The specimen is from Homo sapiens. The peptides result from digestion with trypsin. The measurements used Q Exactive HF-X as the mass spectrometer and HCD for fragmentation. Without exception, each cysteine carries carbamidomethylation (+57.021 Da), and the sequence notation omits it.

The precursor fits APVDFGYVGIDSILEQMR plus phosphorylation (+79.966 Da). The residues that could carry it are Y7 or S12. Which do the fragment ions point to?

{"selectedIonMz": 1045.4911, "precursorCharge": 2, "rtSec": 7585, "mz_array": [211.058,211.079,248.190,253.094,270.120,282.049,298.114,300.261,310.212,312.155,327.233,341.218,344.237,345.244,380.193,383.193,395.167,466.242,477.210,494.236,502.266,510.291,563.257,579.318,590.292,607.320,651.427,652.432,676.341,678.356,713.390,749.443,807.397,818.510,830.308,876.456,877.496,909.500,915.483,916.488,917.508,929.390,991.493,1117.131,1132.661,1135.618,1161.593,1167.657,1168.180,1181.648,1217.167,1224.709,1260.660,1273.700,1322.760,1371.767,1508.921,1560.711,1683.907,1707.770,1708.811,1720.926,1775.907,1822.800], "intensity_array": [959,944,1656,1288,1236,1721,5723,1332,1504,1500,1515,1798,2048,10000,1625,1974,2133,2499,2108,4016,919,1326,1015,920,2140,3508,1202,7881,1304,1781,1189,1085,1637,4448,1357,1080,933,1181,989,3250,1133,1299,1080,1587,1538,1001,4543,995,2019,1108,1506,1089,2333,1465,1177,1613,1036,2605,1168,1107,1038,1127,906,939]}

Y7 bears the modification, and the peptide is APVDFGY[Phospho]VGIDSILEQMR. Ion evidence (b7 at 830.308, y10 at 1161.593 and y11 at 1260.660) fits Y7, not S12.

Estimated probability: 99%
Assigned peaks:
383.193,b4
563.257,y4
676.341,y5
830.308,b7
876.456,y7
929.390,b8
991.493,y8
1161.593,y10
1260.660,y11
1560.711,y13
1707.770,y14
1822.800,y15